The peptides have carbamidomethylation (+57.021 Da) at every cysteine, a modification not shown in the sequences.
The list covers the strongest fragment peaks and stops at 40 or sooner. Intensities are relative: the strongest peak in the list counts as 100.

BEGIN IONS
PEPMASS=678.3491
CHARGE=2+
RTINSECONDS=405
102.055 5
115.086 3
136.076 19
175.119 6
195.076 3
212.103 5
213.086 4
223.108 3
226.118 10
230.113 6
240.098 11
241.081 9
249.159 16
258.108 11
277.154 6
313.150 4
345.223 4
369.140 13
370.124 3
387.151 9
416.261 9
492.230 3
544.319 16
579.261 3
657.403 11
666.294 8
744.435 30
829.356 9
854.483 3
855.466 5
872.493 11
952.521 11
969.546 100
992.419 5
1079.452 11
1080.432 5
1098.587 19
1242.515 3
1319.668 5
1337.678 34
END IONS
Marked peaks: [(102.055, "Imm-E"), (175.119, "y1"), (226.118, "int(PQ)"), (230.113, "a2"), (240.098, "b2-18"), (241.081, "b2-17"), (258.108, "b2"), (313.150, "int(PQS)"), (345.223, "y3"), (369.140, "b3-18"), (370.124, "b3-17"), (387.151, "b3"), (416.261, "y4"), (544.319, "y5"), (657.403, "y6"), (744.435, "y7"), (854.483, "y8-18"), (855.466, "y8-17"), (872.493, "y8"), (952.521, "y9-17"), (969.546, "y9"), (1098.587, "y10")]
Best candidate: QEEPQSLQAAVR 99%
PTMs: none
Cleavages seen: 9 of 11
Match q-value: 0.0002
Order not shown by the fragments: Q1-E2, A10-V11

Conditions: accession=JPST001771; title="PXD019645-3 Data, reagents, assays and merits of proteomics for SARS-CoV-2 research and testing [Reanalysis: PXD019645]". Recorded for this sample: material: cells. Proteins were subjected to digestion with trypsin. The data come from Orbitrap Fusion Lumos.